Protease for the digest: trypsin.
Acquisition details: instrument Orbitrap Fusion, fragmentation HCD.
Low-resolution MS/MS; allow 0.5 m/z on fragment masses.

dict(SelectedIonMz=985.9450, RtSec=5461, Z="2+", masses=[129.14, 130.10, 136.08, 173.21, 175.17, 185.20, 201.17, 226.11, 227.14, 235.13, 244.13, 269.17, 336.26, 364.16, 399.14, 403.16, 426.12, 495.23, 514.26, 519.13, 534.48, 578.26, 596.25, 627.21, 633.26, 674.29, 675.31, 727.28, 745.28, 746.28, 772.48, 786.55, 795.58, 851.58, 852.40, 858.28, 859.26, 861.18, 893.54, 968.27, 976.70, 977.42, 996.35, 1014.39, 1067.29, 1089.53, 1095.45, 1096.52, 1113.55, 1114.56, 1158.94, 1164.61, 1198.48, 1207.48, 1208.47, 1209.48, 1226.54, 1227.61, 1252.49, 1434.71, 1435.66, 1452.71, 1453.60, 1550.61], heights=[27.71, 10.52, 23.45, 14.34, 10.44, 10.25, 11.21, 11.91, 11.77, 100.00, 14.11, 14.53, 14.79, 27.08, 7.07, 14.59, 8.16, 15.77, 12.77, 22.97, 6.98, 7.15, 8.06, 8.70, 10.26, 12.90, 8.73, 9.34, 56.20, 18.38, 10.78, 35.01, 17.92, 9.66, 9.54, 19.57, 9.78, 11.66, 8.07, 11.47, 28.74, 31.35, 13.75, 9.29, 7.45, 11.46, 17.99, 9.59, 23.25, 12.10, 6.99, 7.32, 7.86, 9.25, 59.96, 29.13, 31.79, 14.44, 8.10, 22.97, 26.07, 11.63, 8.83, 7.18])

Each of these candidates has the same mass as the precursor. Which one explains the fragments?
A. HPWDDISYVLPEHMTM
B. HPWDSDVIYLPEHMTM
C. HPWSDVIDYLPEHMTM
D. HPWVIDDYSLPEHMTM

Candidate A, HPWDDISYVLPEHMTM. Matched b and y ions stand at 15 for A, 13 for B, 12 for C and 12 for D.

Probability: 0.99
Assigned peaks:
136.08 → imm Y
235.13 → b_2
364.16 → y_3-H2O
403.16 → b_3-H2O
519.13 → y_4
633.26 → b_5-H2O
727.28 → y_6-H2O
745.28 → y_6
786.55 → b_13-H2O^2
795.58 → b_13^2
858.28 → y_7
859.26 → y_7 iso1
996.35 → b_8-H2O
1014.39 → b_8
1095.45 → b_9-H2O
1096.52 → b_9-H2O iso1
1113.55 → b_9
1114.56 → b_9 iso1
1198.48 → a_10
1207.48 → y_10
1208.47 → b_10-H2O
1209.48 → b_10-H2O iso1
1226.54 → b_10
1227.61 → b_10 iso1
1434.71 → b_12-H2O
1435.66 → y_12
1452.71 → b_12
1453.60 → b_12 iso1
1550.61 → y_13